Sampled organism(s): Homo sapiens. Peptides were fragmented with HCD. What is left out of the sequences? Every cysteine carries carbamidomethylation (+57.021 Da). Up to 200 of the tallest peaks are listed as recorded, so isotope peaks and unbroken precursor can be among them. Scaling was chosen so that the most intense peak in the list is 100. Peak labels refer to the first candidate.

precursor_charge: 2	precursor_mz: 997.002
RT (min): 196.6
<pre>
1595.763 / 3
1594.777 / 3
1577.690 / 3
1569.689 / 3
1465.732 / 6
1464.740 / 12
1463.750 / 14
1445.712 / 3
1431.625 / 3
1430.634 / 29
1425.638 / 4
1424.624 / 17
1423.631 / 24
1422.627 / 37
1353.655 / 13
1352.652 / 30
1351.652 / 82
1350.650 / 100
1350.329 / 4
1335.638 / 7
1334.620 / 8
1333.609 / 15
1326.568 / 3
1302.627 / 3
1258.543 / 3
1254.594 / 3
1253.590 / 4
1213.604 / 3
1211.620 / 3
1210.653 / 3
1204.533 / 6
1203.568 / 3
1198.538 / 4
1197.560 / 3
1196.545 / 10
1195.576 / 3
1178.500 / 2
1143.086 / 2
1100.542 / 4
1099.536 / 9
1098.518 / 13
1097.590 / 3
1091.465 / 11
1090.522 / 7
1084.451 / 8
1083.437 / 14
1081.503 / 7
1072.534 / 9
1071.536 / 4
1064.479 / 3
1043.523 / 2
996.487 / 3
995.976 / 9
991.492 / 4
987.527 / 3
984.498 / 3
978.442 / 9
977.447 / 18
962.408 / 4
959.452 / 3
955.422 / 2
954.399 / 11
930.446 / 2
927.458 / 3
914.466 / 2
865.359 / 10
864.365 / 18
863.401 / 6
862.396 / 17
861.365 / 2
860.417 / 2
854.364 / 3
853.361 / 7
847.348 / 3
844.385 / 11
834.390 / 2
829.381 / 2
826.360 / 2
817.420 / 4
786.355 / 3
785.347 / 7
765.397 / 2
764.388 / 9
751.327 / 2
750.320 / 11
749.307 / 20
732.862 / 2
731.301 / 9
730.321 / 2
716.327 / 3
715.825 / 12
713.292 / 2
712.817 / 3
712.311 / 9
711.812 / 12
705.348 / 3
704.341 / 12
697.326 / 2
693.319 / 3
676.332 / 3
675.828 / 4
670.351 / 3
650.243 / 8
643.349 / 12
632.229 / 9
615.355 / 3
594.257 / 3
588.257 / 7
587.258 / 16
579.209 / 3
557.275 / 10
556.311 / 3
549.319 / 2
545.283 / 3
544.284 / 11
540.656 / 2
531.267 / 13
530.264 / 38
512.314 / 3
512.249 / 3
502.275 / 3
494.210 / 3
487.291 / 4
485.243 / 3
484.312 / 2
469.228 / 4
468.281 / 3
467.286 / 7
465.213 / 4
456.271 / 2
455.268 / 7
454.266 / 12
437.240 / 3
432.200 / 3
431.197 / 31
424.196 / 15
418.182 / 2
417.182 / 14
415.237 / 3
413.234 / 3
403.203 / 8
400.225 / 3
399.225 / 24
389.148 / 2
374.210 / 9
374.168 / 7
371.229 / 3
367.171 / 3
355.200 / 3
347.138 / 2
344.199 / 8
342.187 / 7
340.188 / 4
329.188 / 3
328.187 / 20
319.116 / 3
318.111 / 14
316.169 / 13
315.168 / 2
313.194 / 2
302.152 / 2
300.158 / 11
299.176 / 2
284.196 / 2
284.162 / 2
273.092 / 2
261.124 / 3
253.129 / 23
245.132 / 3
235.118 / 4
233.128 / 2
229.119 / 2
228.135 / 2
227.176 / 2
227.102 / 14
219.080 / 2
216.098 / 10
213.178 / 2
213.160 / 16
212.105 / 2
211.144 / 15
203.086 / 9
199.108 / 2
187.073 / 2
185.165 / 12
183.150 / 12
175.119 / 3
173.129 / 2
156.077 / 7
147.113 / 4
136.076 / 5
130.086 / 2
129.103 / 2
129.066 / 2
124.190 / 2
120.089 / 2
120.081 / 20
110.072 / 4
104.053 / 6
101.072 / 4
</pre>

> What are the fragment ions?
Imm-M = 104.053, Imm-H = 110.072, Imm-Y = 136.076, y1+ = 156.077, a2+ = 185.165, b2+ = 213.160, y2-H2O+ = 235.118, y2+ = 253.129, LDA internal = 300.158, AML internal = 316.169, DAM internal = 318.111, DAM internal isotope = 319.116, b3+ = 328.187, b3+ isotope = 329.188, MLP internal = 342.187, y3+ = 367.171, a4+ = 371.229, LPY internal = 374.210, b4+ = 399.225, b4+ isotope = 400.225, y4+ = 424.196, LDAM internal = 431.197, LDAM internal isotope = 432.200, LPYL internal = 487.291, b5-H2O+ = 512.249, b5+ = 530.264, b5+ isotope = 531.267, y5+ = 587.258, y5+ isotope = 588.257, a6+ = 615.355, b6+ = 643.349, y11++ = 675.828, y11++ isotope = 676.332, y6+ = 750.320, y6+ isotope = 751.327, y7+ = 864.365, y8+ = 977.447, y8+ isotope = 978.442, y10+ = 1253.590, y10+ isotope = 1254.594, y11+ = 1350.650, y11+ isotope = 1351.652, y11+ 2nd isotope = 1352.652, y11+ 3rd isotope = 1353.655, y13+ = 1594.777

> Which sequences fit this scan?
VLDAMLPYLINYYGNPH
Estimated probability: 0.99